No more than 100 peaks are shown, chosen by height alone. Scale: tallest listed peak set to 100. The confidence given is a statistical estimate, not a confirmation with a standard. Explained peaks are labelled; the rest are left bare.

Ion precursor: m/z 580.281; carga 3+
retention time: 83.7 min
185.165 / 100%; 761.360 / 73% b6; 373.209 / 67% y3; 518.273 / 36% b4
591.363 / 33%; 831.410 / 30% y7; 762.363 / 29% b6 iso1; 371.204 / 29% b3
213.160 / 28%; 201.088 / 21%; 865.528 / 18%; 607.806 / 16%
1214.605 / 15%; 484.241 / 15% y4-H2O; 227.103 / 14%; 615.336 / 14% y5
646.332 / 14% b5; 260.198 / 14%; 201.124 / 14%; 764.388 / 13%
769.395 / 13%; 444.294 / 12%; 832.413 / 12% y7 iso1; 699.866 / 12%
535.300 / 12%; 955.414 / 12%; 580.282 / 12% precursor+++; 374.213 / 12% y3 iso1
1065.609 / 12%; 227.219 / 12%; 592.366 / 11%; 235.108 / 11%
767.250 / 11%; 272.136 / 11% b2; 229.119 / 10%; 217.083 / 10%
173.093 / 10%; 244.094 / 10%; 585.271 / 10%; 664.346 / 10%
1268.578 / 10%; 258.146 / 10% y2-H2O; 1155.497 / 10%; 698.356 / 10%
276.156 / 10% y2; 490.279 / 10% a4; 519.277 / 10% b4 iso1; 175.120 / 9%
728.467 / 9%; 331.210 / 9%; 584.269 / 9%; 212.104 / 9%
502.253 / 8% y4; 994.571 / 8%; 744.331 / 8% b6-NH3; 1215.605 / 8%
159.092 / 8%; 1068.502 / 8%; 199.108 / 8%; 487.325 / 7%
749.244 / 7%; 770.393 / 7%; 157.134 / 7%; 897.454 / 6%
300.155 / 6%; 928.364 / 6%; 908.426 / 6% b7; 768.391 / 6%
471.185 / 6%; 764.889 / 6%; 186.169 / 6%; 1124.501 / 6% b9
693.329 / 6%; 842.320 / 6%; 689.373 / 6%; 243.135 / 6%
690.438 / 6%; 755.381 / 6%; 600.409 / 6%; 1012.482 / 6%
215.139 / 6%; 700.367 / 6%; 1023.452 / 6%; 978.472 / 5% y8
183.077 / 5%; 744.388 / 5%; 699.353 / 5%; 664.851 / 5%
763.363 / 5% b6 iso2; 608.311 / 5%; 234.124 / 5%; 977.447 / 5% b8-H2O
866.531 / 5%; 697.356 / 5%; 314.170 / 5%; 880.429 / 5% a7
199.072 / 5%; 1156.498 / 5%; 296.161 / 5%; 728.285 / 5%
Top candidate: RDVFQDFSELEPEK
Match probability: 0.99
Modifications: none; Molecular formula: C77H115N19O27; Calculated mass: 1737.8210 Da; Explained intensity: 36%; Bonds covered: 10 of 13; Observed mass: 1737.821 Da; Stretches of unproven order: R1-D2, S8-E9, E13-K14

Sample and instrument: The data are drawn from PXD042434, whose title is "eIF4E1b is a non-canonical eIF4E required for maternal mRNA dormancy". Source species: Danio rerio. The proteins had been digested by trypsin. Ion dissociation was performed by HCD.